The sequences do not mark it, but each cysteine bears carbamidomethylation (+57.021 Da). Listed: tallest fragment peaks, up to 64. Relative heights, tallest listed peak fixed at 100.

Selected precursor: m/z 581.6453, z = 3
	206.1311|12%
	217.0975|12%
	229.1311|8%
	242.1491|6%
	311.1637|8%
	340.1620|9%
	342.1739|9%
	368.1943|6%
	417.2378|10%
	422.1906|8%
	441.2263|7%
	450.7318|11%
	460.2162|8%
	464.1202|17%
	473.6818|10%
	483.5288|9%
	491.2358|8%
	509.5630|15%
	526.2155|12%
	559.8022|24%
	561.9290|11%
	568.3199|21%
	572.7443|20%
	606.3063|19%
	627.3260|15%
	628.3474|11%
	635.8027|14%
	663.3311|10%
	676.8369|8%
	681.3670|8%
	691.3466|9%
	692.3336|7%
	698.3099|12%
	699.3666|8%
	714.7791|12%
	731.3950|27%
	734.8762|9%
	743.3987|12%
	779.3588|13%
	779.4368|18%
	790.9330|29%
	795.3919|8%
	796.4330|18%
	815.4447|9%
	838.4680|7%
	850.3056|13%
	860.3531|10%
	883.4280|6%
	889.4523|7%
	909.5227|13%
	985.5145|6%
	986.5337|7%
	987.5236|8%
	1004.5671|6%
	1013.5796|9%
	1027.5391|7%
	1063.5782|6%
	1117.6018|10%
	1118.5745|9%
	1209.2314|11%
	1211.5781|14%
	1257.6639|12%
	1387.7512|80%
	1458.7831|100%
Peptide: GGAVAGNVAHILDLNHGK (0.90)
Explained intensity: 31%
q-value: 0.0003
Protein's organism: Mus musculus
Neutral mass: 1741.914 Da
Identified fragments: y14 = 1458.7831, y13 = 1387.7512, y5 = 568.3199, y15++ = 779.4368, y7 = 796.4330, y8 = 909.5227, y10 = 1117.6018, y6++ = 342.1739, int AVA = 242.1491

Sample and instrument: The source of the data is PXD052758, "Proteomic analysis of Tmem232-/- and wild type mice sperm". Organism: Mus musculus. Peptides were generated by digestion with trypsin. The mass spectrometer used for acquisition was timsTOF Pro. Fragment m/z values are singly charged equivalents where a charge could be assigned, and as recorded otherwise.